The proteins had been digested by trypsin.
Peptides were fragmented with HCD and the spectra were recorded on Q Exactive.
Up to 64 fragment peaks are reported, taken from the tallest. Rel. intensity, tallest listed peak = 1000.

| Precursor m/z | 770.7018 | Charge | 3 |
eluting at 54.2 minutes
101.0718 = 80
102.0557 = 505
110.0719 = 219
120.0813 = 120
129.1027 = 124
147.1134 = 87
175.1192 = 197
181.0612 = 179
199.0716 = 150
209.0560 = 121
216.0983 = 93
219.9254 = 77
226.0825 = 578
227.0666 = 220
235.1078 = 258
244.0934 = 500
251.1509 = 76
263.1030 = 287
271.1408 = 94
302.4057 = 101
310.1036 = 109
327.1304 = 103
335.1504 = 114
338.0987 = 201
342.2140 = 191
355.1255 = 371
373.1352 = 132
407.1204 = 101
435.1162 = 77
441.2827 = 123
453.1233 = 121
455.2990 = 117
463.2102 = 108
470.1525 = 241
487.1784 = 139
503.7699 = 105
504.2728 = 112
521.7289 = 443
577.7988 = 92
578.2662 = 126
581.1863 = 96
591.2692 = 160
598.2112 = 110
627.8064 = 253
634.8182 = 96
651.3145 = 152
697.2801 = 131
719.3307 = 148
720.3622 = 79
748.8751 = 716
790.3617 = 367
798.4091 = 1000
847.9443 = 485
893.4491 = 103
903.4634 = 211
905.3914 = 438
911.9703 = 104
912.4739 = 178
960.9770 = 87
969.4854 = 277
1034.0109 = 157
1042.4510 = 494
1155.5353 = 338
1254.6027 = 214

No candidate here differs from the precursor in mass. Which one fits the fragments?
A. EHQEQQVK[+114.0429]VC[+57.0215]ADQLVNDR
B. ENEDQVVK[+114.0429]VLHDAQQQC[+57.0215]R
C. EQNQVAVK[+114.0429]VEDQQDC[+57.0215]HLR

ENEDQVVK[+114.0429]VLHDAQQQC[+57.0215]R, option B.

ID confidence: firm
Assigned peaks: y12++ 798.41; y11++ 748.88; b2-H2O 226.08; a1 102.06; b2 244.09; y8 1042.45; y13++ 847.94; y8++ 521.73; y7 905.39; b3-H2O 355.13; y6 790.36; y9 1155.54; y15++ 969.49; y10++ 627.81; b4-H2O 470.15; b2-NH3 227.07; imm(H) 110.07; y10 1254.60; y14-NH3++ 903.46; y1 175.12; int(VK[+114.0429]) 342.21; y14++ isotope 912.47; y4 591.27; y16++ 1034.01; y5 719.33; int(NEDQ) 487.18; b3 373.14; b6-H2O 697.28; y9++ 578.27; int(VVK[+114.0429]) 441.28; int(K[+114.0429]VL) 455.30; y2 335.15; b5-H2O 598.21; y3 463.21; y14++ 911.97; a2 216.10; y15-NH3++ 960.98; imm(Q) 101.07; int(LH) 251.15